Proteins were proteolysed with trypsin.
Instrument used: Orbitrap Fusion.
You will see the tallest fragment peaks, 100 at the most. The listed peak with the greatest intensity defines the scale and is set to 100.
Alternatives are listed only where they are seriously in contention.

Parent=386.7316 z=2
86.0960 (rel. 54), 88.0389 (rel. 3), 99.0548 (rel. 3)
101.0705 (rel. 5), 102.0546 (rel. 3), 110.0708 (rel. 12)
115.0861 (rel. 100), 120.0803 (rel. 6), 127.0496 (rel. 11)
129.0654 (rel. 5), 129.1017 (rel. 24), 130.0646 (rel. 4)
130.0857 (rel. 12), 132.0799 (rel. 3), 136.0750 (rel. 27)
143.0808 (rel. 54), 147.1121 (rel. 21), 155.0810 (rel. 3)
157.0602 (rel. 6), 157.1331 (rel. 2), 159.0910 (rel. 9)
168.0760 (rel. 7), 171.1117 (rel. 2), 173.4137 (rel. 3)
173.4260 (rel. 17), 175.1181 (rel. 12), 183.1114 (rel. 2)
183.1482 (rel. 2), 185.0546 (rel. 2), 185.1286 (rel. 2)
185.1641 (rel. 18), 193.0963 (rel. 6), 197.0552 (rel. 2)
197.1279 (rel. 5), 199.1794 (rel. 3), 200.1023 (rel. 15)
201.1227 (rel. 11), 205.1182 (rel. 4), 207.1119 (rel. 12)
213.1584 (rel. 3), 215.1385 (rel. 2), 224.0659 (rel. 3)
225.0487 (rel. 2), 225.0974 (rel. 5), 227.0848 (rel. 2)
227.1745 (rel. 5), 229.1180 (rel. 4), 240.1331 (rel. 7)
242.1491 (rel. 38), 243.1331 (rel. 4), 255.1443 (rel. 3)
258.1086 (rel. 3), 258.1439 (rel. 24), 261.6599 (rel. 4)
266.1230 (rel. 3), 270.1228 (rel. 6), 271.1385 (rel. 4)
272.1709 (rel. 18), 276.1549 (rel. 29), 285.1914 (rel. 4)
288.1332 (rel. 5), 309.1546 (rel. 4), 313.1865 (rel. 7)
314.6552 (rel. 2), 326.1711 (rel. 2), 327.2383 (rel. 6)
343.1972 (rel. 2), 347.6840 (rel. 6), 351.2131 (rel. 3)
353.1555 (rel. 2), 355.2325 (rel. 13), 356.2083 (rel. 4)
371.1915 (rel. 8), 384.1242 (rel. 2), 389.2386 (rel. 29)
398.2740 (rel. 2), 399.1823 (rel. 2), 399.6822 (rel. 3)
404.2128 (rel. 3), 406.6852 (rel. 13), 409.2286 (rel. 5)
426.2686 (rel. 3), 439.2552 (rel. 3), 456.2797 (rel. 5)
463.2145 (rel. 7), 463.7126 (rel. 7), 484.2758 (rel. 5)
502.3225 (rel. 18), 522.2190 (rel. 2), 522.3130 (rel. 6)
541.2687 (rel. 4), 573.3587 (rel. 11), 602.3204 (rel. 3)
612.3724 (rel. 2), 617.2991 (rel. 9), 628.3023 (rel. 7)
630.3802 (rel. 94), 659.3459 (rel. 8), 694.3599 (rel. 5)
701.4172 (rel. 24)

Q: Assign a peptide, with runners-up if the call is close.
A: AAGALLEK
Match confidence: 99%
Close rivals: -

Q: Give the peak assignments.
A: a2+ 115.0861, y6+ 630.3802, imm L/I 86.0960, b2+ 143.0808, internal GAL 242.1491, y3+ 389.2386, y2+ 276.1549, y2-H2O+ 258.1439, y1-H2O+ 129.1017, y7+ 701.4172, y1+ 147.1121, y4+ 502.3225, b3+ 200.1023, internal GALL 355.2325, y1-NH3+ 130.0857, y5+ 573.3587, internal AGAL 313.1865, internal AG 129.0654, internal AG-CO 101.0705, internal LL 227.1745, b4+ 271.1385, internal LE 243.1331, imm E 102.0546, internal LL-CO 199.1794, y7++ 351.2131, y6-H2O+ 612.3724, internal AL-CO 157.1331, internal LE-CO 215.1385, internal AL 185.1286

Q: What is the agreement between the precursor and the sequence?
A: Calculation gives m/z 386.7318, hence an error of -0.5 ppm.

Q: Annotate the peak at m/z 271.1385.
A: The peak at m/z 271.1385 is b4+: the first 4 residues (AAGA), charge 1+.

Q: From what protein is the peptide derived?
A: Tex-like protein N-terminal domain protein (CLOSTASPAR_00923, C0CVC0, [Clostridium] asparagiforme), residues 563 to 570.

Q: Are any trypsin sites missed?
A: There are none.